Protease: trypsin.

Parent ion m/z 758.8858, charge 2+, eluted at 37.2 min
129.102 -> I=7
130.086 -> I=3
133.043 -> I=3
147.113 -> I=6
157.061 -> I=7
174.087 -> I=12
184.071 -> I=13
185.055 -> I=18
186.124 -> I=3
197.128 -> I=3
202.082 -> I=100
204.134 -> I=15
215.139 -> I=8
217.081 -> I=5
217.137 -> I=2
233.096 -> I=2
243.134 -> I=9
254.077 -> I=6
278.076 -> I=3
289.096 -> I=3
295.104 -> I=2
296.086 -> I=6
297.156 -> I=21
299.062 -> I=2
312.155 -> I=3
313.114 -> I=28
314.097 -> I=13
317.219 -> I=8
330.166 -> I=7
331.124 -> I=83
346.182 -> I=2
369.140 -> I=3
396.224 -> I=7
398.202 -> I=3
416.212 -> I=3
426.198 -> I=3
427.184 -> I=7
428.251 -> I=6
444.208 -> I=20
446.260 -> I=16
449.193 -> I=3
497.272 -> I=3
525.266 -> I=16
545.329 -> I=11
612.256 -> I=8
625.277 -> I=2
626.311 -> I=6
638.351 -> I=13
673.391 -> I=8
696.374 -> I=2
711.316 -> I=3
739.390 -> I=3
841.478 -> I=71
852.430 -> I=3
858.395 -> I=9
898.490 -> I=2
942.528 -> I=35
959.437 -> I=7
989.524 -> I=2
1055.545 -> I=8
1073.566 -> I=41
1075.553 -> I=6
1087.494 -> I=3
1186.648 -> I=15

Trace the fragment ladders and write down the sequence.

Precursor at m/z 758.8858 and 2+, hence neutral mass 1515.757 Da.

In the y series, reading runs from the C-terminus and begins at water plus a proton (19.018):
y1 147.113: +128.095 = K
y2 204.134: +57.021 = G
y3 317.219: +113.085 = L/I
y4 446.260: +129.041 = E
y5 545.329: +99.069 = V
y6 673.391: +128.062 = Q
y8 841.478: +168.087 = a gap (could be A + P, in either order)
y9 942.528: +101.050 = T
y10 1073.566: +131.038 = M
y11 1186.648: +113.082 = L/I
Step from the final y ion to the whole peptide (MH+): 330.12 = a gap (residues unknown)

Here is the b series, read from the N-terminus and starting from a proton (1.007):
b2 202.082: +201.075 = a gap (could be N + S, in either order)
b3 331.124: +129.042 = E
b4 444.208: +113.084 = L/I

What the steps support is [201.075]ELMT[168.087]QVELGK; they leave the rest open. Any L could be I.

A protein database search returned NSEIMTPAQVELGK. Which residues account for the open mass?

201.075 Da is NS, whose residues add up to 201.075.
168.087 Da is PA, whose residues add up to 168.090.
The peptide's calculated mass is 1515.760 Da.

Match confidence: almost certain
Peak annotations: y1 at 147.113, y2 at 204.134, y3 at 317.219, y4 at 446.260, y5 at 545.329, y6 at 673.391, y8 at 841.478, y9 at 942.528, y10 at 1073.566, y11 at 1186.648, b2 at 202.082, b3 at 331.124, b4 at 444.208, y1-18 at 129.102, y1-17 at 130.086, y2-18 at 186.124, y4-18 at 428.251, b2-18 at 184.071, b2-17 at 185.055, b3-18 at 313.114, b3-17 at 314.097, b4-18 at 426.198, b4-17 at 427.184, a2 at 174.087, a4 at 416.212, internal EI-28 at 215.139, internal SE at 217.081, internal MT at 233.096, internal EI at 243.134, internal PAQ at 297.156, internal SEI-18 at 312.155, internal SEI at 330.166, internal IMT at 346.182, internal PAQV at 396.224, internal TPAQ at 398.202, internal PAQVE at 525.266, internal PAQVEL at 638.351